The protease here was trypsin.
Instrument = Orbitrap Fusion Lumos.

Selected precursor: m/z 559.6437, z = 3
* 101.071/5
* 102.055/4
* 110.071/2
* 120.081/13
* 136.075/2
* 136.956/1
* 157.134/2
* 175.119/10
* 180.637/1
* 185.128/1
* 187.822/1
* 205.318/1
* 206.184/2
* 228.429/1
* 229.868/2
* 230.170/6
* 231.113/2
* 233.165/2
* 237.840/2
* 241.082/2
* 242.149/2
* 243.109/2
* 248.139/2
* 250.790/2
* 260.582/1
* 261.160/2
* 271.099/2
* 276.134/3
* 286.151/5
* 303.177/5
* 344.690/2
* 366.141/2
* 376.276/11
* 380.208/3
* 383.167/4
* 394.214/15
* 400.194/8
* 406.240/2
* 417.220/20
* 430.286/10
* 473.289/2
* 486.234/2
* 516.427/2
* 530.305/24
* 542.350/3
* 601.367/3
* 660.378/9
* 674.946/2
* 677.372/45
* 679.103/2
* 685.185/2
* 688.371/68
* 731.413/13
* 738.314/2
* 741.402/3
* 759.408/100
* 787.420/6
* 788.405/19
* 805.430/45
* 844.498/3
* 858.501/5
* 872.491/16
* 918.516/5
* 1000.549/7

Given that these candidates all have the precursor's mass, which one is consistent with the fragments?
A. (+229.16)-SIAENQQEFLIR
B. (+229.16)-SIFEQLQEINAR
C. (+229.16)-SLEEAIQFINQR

(+229.16)-SLEEAIQFINQR, option C. The b and y ion matches total 2 for A, 3 for B and 12 for C.

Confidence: 99%
Identified fragments:
ion	m/z
Q immonium	101.071
E immonium	102.055
F immonium	120.081
int AI-28	157.134
y1	175.119
int AI	185.128
intact tag	230.170
int FI-28	233.165
int IQ	242.149
int NQ	243.109
int QF-28	248.139
int FI	261.160
int QF	276.134
y2-17	286.151
y2	303.177
y3-17	400.194
y3	417.220
b2	430.286
y4	530.305
a4	660.378
y5	677.372
b4	688.371
a5	731.413
b5-18	741.402
b5	759.408
y6-17	788.405
y6	805.430
a6	844.498
b6	872.491
y7	918.516
b7	1000.549